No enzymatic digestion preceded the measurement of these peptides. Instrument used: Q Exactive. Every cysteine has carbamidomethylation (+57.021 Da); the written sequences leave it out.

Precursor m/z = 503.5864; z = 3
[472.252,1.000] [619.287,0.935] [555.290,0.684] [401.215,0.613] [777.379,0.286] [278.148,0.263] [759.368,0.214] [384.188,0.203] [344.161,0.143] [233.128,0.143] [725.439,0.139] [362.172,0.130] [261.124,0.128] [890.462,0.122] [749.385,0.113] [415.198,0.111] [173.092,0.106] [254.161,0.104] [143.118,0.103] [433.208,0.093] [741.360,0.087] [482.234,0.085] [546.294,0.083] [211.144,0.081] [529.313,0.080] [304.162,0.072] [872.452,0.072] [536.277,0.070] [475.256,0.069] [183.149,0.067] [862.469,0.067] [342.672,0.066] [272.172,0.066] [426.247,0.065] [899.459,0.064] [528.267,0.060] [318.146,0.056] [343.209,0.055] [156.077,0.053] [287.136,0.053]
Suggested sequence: LPYTASSGLM(ox)APRE (confident, 99%)
Error: +2.2 ppm; Share of listed intensity explained: 83%; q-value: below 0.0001; Taxon: Mus musculus; Neutral mass: 1507.737 Da; Residues whose order the peaks leave open: L1-P2, Y3-T4, S6-G8, R13-E14
Ions assigned: 173.092: int. TA | 183.149: a2 | 211.144: b2 | 233.128: int. PY-CO | 254.161: int. PR | 261.124: int. PY | 287.136: y2-NH3 | 304.162: y2 | 318.146: int. GLM(ox) | 344.161: int. PYT-H2O | 362.172: int. PYT | 384.188: y3-NH3 | 401.215: y3 | 433.208: int. PYTA | 472.252: y4 | 475.256: b4 | 482.234: y9^2 | 546.294: b5 | 555.290: y5-CH4SO | 619.287: y5 | 749.385: a8 | 759.368: b8-H2O | 777.379: b8 | 862.469: a9 | 872.452: b9-H2O | 890.462: b9 | 899.459: y9-CH4SO